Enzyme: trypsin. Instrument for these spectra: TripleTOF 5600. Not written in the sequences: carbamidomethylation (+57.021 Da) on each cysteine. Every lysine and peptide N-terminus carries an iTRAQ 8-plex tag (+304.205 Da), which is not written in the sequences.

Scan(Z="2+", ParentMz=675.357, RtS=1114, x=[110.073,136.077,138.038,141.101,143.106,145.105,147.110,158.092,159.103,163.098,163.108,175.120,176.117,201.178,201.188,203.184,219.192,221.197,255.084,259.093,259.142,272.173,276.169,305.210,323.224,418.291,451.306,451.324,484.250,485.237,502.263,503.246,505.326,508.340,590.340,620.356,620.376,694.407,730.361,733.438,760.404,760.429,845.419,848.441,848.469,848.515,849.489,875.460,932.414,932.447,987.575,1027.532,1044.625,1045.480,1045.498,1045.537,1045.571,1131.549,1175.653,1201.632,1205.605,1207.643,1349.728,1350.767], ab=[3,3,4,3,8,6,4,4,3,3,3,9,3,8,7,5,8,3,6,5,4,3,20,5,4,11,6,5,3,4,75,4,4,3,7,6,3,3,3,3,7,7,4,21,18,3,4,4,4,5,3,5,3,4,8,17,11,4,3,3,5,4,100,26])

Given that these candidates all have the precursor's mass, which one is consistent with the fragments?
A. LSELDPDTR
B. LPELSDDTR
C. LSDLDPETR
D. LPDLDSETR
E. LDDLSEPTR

Candidate C.

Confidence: 99%
Explained peaks: 158.092 [y1-NH3], 175.120 [y1], 259.142 [y2-NH3], 276.169 [y2], 305.210 [cleaved tag], 418.291 [b1], 484.250 [y4-H2O], 485.237 [y4-NH3], 502.263 [y4], 505.326 [b2], 620.356 [b3], 730.361 [y6], 733.438 [b4], 848.469 [b5], 932.447 [y8], 1349.728 [precursor]